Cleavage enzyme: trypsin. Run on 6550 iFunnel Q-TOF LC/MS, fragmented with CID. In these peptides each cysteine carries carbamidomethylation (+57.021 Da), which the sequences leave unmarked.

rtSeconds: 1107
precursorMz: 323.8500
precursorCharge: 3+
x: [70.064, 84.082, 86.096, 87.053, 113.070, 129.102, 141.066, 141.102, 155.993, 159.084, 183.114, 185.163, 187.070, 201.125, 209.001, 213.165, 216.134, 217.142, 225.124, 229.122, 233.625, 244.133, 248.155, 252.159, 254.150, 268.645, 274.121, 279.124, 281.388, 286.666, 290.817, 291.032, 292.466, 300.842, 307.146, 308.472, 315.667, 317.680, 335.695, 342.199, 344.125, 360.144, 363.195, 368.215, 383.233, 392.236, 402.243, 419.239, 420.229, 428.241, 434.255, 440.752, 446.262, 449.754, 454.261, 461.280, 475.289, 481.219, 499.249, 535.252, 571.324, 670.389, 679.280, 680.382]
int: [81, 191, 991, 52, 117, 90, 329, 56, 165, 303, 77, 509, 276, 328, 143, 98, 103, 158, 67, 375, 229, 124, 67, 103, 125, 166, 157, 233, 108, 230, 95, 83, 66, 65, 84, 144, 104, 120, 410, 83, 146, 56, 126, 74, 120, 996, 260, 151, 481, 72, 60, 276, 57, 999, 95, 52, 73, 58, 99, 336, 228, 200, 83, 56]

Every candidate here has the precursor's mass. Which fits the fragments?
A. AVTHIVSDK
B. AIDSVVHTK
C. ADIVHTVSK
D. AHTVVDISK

ADIVHTVSK, candidate C.

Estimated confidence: 95%
Peak assignments:
immonium K-17	84.082
immonium L/I	86.096
y1-18	129.102
b2	187.070
y2-18	216.134
b5^2	268.645
y6^2	335.695
y7-18^2	383.233
y7^2	392.236
y4	434.255
y8-18^2	440.752
y8^2	449.754
y5	571.324
y6	670.389